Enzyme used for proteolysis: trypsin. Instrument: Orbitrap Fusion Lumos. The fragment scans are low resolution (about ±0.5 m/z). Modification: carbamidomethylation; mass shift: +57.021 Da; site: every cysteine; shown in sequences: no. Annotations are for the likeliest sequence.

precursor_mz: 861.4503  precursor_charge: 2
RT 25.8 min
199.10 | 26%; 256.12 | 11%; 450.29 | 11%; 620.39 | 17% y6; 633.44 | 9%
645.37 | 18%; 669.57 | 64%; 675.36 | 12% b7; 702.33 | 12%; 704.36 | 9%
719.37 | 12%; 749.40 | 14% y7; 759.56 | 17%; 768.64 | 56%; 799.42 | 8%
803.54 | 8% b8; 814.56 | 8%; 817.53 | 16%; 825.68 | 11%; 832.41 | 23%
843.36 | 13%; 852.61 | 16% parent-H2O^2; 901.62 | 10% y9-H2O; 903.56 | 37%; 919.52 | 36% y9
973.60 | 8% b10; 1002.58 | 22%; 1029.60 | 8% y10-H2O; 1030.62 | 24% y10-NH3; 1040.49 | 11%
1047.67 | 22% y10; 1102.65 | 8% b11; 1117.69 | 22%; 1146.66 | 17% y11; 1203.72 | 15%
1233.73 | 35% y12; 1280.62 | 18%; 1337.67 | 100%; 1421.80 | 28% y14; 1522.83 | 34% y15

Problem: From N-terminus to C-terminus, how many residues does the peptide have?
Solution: Residues: 17.

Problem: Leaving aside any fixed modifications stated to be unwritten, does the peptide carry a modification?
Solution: None.

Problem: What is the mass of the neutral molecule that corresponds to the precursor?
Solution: By the relation M = (m/z − 1.00728) × 2, M is 1720.886 Da.

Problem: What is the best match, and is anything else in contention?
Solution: AKTSTSVQGLEGSDTLK 99%